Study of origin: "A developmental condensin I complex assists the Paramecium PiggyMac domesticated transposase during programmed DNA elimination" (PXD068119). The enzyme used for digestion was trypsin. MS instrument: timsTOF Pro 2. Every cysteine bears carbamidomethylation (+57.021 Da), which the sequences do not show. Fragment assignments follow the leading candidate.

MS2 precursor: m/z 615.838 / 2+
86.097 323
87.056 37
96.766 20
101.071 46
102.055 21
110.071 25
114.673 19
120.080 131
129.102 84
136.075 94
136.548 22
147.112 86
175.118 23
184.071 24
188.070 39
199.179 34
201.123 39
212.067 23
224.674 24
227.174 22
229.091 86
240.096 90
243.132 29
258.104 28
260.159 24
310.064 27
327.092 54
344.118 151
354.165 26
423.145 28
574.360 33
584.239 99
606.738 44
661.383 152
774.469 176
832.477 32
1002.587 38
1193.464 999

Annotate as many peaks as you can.
86.097 = Imm-L/I; 87.056 = a1; 129.102 = y1-H2O; 147.112 = y1; 212.067 = b2-NH3; 229.091 = b2; 327.092 = b3-NH3; 344.118 = b3; 574.360 = y6; 661.383 = y7; 774.469 = y8; 1002.587 = y10

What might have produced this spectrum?
NNDIISGSIAVK
Confidence: 99%
Alternatives: none found

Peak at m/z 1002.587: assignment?
It is y10 at m/z 1002.587: the last 10 residues (DIISGSIAVK), charge 1+.